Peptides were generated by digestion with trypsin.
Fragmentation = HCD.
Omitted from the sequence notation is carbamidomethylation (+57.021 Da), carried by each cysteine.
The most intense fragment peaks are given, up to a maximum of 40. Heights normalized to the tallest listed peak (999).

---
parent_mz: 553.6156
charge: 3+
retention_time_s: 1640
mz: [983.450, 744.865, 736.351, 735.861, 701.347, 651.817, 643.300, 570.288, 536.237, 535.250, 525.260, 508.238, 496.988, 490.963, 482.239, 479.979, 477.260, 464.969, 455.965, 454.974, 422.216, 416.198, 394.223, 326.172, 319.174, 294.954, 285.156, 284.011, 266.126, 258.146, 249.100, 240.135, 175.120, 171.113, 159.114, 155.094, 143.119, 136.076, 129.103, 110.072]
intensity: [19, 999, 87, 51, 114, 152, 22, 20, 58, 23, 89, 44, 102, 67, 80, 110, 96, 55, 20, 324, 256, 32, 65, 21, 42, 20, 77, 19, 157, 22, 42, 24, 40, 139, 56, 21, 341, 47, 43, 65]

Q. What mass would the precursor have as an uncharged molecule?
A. Take the m/z, subtract 1.00728, multiply what remains by 3, and you get 1657.825 Da.

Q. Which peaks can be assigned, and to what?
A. 175.12 is y1, 319.17 is y3, 482.24 is y4, 983.45 is y9, 570.29 is y10²⁺, 651.82 is y11²⁺, 701.35 is y12²⁺, 744.87 is y13²⁺, 171.11 is b2, 258.15 is b3, 643.30 is y11-NH3²⁺, 735.86 is y13-H2O²⁺, 736.35 is y13-NH3²⁺, 240.14 is b3-H2O, 143.12 is a2, 136.08 is Imm-Y

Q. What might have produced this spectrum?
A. AVSVYRTSNQAYGSR
Confidence: 99%

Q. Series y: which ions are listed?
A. y1, y3, y4, y9, y10, y11, y12 and y13.